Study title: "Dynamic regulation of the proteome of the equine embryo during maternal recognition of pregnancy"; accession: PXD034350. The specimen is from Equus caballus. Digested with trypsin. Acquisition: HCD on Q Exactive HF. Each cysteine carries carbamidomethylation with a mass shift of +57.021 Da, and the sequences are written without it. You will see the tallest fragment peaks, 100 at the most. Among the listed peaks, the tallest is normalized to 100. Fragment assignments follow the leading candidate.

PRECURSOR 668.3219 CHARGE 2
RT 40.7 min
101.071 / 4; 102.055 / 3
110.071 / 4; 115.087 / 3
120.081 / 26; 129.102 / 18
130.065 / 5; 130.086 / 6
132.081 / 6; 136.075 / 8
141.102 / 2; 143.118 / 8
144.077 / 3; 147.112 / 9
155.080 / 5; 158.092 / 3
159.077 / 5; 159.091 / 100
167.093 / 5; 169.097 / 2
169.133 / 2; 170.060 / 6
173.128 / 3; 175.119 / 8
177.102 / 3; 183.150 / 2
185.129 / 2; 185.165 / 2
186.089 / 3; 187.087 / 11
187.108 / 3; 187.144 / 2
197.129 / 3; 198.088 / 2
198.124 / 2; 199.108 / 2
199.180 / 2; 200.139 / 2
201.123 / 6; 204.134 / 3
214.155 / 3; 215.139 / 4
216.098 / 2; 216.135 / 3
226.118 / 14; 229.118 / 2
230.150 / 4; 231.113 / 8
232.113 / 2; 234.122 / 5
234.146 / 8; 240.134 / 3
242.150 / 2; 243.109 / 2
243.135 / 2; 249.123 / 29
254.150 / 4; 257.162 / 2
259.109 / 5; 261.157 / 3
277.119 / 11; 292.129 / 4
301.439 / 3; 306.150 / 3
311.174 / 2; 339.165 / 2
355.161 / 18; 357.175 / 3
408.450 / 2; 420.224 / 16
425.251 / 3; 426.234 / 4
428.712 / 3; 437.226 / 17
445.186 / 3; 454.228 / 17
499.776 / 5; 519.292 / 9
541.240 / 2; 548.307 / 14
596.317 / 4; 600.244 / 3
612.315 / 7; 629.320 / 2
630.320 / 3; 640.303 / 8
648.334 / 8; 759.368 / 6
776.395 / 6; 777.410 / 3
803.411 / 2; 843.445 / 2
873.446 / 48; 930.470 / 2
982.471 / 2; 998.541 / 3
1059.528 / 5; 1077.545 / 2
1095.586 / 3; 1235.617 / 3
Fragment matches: y(1)+ (147.112); y(2)+ (234.146); y(3)+ (420.224); y(4)+ (519.292); y(5)+ (648.334); y(6)+ (776.395); y(7)+ (873.446); y(7)++ (437.226); y(8)+ (1059.528); b(2)+ (277.119); y(1)-H2O+ (129.102); y(1)-NH3+ (130.086); y(2)-H2O+ (216.135); y(5)-H2O+ (630.320); y(6)-NH3+ (759.368); y(7)-NH3++ (428.712); b(2)-H2O+ (259.109); b(3)-H2O+ (445.186); a(1)+ (102.055); a(2)+ (249.123); internal PQ-CO (198.124); internal EV-CO (201.123); internal PQ (226.118); internal EV (229.118); internal QEV-H2O (339.165); internal PQE (355.161); internal QEV (357.175); internal PQEV (454.228); internal WPQE (541.240); imm(Q) (101.071); imm(F) (120.081); imm(W) (159.091)
Candidates: {"EFWPQEVWSK": 0.99}
Mods: none | Chemical formula: C65H86N14O17 | Error: -0.2 ppm | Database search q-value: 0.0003 | Neutral mass: 1334.629 Da | Residues whose order the peaks leave open: E1-F2